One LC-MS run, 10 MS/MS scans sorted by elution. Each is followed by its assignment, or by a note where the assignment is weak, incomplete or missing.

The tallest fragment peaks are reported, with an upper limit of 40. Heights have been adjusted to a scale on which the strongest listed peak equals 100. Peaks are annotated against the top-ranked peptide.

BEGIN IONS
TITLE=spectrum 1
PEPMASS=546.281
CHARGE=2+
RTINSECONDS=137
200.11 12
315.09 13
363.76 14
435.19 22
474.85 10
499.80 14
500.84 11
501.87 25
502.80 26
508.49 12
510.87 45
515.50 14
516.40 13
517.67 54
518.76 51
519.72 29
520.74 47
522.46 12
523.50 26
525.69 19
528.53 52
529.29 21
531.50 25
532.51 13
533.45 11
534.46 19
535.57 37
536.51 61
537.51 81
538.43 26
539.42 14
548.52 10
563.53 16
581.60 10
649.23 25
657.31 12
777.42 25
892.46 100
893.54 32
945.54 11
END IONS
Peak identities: y(3) at 435.19, y(5) at 649.23, y(6) at 777.42, y(7) at 892.46, y(8)(2+) at 510.87, b(2) at 200.11, b(3) at 315.09, b(6) at 657.31, b(8) at 945.54, p-H2O(2+) at 537.51, y(7) isotope at 893.54
Interpretation: AKDQLTC[Propionamide]NK
Match probability: 0.75
Other contenders: another sequence or form (prob. 0.25)

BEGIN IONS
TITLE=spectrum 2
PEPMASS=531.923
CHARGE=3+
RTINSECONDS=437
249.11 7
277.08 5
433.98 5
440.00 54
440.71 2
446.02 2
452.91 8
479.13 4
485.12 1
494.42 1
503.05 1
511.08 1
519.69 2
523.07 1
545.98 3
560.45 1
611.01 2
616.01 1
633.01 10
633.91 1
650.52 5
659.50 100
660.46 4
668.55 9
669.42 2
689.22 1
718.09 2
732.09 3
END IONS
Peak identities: y(11)(2+) at 659.50, y(11)(3+) at 440.00, b(2) at 277.08, y(11)-H2O(2+) at 650.52, a(2) at 249.11
Interpretation: LYPTSC[Propionamide]HTAC[Carbamidomethyl]TLR
Match probability: 0.35
Other contenders: another sequence or form (prob. 0.65)

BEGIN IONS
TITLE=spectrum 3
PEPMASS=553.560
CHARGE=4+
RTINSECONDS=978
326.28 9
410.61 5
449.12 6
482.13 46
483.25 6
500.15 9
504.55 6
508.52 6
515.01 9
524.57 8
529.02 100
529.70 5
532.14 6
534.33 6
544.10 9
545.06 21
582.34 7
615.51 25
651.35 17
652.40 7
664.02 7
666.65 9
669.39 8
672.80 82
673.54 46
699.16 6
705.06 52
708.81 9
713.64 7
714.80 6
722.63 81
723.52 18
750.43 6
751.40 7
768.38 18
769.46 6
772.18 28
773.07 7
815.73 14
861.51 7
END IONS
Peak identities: y(8)(2+) at 508.52, y(10)(2+) at 615.51, y(11)(2+) at 672.80, y(12)(2+) at 722.63, y(12)(3+) at 482.13, y(13)(2+) at 772.18, y(13)(3+) at 515.01, y(14)(2+) at 815.73, y(14)(3+) at 544.10, y(19)(3+) at 705.06, b(6) at 582.34, b(7) at 669.39, b(8) at 768.38, b(7)-H2O at 651.35, b(8)-H2O at 750.43, b(8)-NH3 at 751.40, b(8) isotope at 769.46
Interpretation: VPTANVSVVDLTC[Carbamidomethyl]RLE[Methyl]KPAK
Match probability: 0.20
Other contenders: VPTANVSVVDLTC[Carbamidomethyl]R[Methyl]LEKPAK (prob. 0.10); VPTANVSVVDLTC[Carbamidomethyl]RLEK[Methyl]PAK (prob. 0.05); another sequence or form (prob. 0.65)

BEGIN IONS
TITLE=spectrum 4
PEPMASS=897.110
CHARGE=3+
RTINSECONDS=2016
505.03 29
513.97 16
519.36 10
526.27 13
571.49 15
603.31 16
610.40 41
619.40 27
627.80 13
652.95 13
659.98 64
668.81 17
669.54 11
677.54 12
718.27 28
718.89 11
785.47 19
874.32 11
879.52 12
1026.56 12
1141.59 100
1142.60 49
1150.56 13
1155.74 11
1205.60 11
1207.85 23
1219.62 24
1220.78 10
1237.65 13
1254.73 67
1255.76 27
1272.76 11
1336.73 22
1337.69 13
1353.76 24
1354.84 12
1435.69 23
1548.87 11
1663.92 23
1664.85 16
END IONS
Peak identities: y(8) at 874.32, y(12) at 1272.76, y(13) at 1435.69, y(13)(2+) at 718.27, y(14) at 1548.87, y(23)(2+) at 1237.65, b(12) at 1141.59, b(12)(2+) at 571.49, b(13) at 1254.73, b(13)(2+) at 627.80, b(24)(2+) at 1207.85, b(10)-H2O at 879.52, b(12) isotope at 1142.60, b(13) isotope at 1255.76
Interpretation: GSAAGPVDEIMLLYPSE[Methyl]AGC[Carbamidomethyl]PVGQTR
Match probability: 0.35
Other contenders: another sequence or form (prob. 0.65)

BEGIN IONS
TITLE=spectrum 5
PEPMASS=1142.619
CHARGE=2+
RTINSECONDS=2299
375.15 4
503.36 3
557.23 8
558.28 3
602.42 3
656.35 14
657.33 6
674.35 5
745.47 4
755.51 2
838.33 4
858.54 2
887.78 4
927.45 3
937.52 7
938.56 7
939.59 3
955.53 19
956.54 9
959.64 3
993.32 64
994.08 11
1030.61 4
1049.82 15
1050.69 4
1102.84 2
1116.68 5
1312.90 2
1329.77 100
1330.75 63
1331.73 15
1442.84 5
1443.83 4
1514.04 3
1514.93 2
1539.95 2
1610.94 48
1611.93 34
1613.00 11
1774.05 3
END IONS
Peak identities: y(3) at 375.15, y(4) at 503.36, y(5) at 602.42, y(6) at 745.47, y(7) at 858.54, y(8) at 959.64, y(9) at 1030.61, y(12) at 1329.77, y(13) at 1442.84, y(15) at 1610.94, y(16) at 1774.05, y(16)(2+) at 887.78, y(18)(2+) at 993.32, y(19)(2+) at 1049.82, b(6) at 674.35, b(9) at 955.53, b(15) at 1539.95, b(6)-H2O at 656.35, b(9)-H2O at 937.52, b(9)-NH3 at 938.56, a(9) at 927.45, b(9)-NH3 isotope at 939.59, b(9) isotope at 956.54, y(12) isotope at 1330.75, y(13) isotope at 1443.83, y(15) isotope at 1611.93
Interpretation: VSLPNYPAIPSDATLE[Methyl]VQSLR
Match probability: 0.90

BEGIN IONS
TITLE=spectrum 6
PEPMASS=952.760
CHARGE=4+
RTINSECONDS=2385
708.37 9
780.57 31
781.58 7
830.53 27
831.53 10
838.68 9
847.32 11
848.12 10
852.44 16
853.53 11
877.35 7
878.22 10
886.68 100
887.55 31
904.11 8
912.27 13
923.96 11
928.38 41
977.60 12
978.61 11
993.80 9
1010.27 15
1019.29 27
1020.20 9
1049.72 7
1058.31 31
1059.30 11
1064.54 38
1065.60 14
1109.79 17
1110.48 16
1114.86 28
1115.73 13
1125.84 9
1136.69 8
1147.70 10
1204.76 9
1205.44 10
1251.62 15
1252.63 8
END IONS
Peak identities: y(7) at 830.53, y(8) at 977.60, y(9) at 1064.54, y(13)(2+) at 780.57, y(15)(2+) at 886.68, y(18)(2+) at 1058.31, y(19)(2+) at 1114.86, y(28)(3+) at 1109.79, y(31)(3+) at 1204.76, b(10) at 1136.69, b(11) at 1251.62, b(16)(2+) at 912.27, b(18)(2+) at 1019.29, b(18)-H2O(2+) at 1010.27, y(17)(2+) or b(26)(3+) at 993.80, y(7) isotope at 831.53, y(9) isotope at 1065.60, b(11) isotope at 1252.63
Interpretation: VPTAIHQLYLDSNKIETIPN[Deamidated]GYFKSFPNLAFIR
Match probability: 0.80
Other contenders: another sequence or form (prob. 0.20)

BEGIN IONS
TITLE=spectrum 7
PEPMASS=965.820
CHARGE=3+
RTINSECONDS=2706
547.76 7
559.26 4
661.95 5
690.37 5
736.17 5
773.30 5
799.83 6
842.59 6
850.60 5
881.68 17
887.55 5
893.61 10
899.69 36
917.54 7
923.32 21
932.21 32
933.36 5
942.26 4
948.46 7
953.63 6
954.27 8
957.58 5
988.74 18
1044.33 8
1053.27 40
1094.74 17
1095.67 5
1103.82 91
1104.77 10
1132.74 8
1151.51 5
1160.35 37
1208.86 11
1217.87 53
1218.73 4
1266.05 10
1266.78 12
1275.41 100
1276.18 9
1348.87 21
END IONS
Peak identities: y(7) at 842.59, y(8) at 957.58, y(9) at 1094.74, y(9)(2+) at 547.76, y(11)(2+) at 661.95, y(13)(2+) at 799.83, y(14)(2+) at 881.68, y(15)(2+) at 932.21, y(16)(2+) at 988.74, y(17)(2+) at 1053.27, y(18)(2+) at 1103.82, y(18)(3+) at 736.17, y(19)(2+) at 1160.35, y(20)(2+) at 1217.87, y(21)(2+) at 1275.41, y(21)(3+) at 850.60, y(22)(2+) at 1348.87, y(22)(3+) at 899.69, y(24)(3+) at 942.26, b(7) at 690.37, y(20)-H2O(2+) at 1208.86, y(21)-H2O(2+) at 1266.05, b(6)-H2O at 559.26, b(8)-H2O at 773.30, y(23)(3+) or y(15)-H2O(2+) at 923.32, y(9) isotope at 1095.67
Interpretation: AGAFDDLTELTYLYLDHN[Deamidated]KVTELPR
Match probability: 0.95

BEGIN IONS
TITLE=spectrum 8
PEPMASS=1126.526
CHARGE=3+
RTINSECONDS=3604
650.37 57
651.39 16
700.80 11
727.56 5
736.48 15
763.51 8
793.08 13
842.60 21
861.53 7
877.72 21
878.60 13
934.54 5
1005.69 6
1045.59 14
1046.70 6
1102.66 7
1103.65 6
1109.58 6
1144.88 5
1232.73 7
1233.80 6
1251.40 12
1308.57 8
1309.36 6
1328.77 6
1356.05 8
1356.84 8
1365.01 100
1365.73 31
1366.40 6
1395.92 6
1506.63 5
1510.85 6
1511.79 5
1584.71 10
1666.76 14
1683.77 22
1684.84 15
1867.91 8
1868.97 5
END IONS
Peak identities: no assignments
Interpretation: unassigned

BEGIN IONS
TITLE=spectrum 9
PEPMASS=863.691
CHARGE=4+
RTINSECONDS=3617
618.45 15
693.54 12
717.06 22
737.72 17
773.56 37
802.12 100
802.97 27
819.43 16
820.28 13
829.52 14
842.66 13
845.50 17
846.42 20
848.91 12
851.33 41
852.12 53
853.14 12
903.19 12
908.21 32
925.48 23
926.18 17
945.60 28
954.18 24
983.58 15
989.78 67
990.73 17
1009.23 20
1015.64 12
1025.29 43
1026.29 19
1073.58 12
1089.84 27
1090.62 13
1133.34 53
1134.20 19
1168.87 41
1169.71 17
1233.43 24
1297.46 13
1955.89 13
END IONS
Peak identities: y(12)(2+) at 717.06, y(13)(2+) at 773.56, y(14)(2+) at 802.12, y(15)(2+) at 851.33, y(16)(2+) at 908.21, y(17)(2+) at 989.78, y(18)(2+) at 1025.29, y(19)(2+) at 1089.84, y(20)(2+) at 1133.34, y(21)(2+) at 1168.87, y(22)(2+) at 1233.43, y(23)(2+) at 1297.46, y(24)(3+) at 903.19, y(27)(3+) at 983.58, b(6) at 618.45, b(16)(2+) at 819.43, b(18)(2+) at 925.48, b(19)(2+) at 954.18
Interpretation: FQSAAIGALQEASEAYLVGLFE[Methyl]DTNLC[Carbamidomethyl]AIHAK
Match probability: 0.55
Other contenders: FQSAAIGALQEASEAYLVGLFED[Methyl]TNLC[Carbamidomethyl]AIHAK (prob. 0.25); another sequence or form (prob. 0.20)

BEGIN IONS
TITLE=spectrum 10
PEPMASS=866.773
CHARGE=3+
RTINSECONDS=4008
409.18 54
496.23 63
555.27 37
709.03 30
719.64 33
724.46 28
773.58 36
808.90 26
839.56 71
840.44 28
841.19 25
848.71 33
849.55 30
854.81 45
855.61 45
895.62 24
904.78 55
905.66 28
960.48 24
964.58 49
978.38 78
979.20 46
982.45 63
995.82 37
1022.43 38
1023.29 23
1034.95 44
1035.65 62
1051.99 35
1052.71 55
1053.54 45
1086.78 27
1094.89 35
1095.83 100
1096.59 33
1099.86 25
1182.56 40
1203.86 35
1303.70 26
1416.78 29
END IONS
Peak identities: y(3) at 409.18, y(4) at 496.23, y(6) at 724.46, y(7) at 839.56, y(8) at 982.45, y(10) at 1182.56, y(18)(2+) at 1022.43, b(5) at 555.27, b(12) at 1303.70, b(13) at 1416.78, b(13)(2+) at 709.03, b(14)(2+) at 773.58, b(15)(2+) at 808.90, b(18)(2+) at 995.82, b(19)(2+) at 1051.99, b(20)(2+) at 1095.83, b(9)-H2O at 895.62, b(20)-H2O(2+) at 1086.78, y(7) isotope at 840.44
Interpretation: VLTQIGTSIQDFIEAE[Methyl]DDLSSFR
Match probability: 0.35
Other contenders: another sequence or form (prob. 0.65)

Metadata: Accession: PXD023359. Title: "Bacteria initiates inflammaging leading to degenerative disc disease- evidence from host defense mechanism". The biological source of the sample is Homo sapiens. The sample: clinical group: herniated disc. The digestion used trypsin. The measurements used LTQ Orbitrap Velos as the mass spectrometer and CID for fragmentation. Fragments were measured at unit resolution, so match them within 0.5 m/z.